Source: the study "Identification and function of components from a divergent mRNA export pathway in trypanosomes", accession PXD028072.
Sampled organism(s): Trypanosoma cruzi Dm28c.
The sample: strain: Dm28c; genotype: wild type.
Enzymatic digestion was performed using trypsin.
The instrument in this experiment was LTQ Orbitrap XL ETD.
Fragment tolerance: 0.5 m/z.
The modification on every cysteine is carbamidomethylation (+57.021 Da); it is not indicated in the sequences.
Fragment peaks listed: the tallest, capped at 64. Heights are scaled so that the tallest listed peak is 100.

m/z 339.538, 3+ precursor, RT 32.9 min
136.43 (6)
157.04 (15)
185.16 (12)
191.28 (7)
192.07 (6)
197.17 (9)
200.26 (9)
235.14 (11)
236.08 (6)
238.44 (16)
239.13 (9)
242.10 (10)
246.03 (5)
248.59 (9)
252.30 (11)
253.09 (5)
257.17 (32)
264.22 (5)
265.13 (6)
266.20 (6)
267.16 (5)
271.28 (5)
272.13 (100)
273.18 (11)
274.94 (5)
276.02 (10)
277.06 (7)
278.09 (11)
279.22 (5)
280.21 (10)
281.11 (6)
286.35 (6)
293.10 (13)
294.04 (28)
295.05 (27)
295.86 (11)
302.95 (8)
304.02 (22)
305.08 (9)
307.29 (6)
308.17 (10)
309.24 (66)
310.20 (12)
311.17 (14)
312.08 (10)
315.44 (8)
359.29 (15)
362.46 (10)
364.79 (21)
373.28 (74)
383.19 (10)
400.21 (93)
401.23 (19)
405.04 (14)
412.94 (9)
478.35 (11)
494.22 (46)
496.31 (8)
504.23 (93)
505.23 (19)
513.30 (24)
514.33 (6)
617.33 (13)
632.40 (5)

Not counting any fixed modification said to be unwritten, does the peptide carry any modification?
Nope.

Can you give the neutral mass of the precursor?
The value is 1015.592 Da, the product of (m/z − 1.00728) and 3.

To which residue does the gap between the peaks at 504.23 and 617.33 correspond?
Gap of 113.10 observed, consistent with residue mass 113.08 for leucine or isoleucine (L/I).

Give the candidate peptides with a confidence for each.
AHVPVLQPR
Assignment confidence: 0.99
Alternatives: none

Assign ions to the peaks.
y2 = 272.13, y3 = 400.21, y4 = 513.30, y4++ = 257.17, b3 = 308.17, b5 = 504.23, b6 = 617.33, b6++ = 309.24, b7++ = 373.28, y1-H2O = 157.04, y3-NH3 = 383.19, y7++ or b4 = 405.04, y3 isotope = 401.23, b5 isotope = 505.23, y4 isotope = 514.33

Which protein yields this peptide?
NADH-cytochrome b5 reductase (TCDM_12526, V5AQN7), residues 259 to 267.

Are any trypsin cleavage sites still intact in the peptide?
No site was missed.

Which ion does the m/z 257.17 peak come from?
The m/z 257.17 peak is y4++, meaning the last 4 residues (LQPR), charge 2+.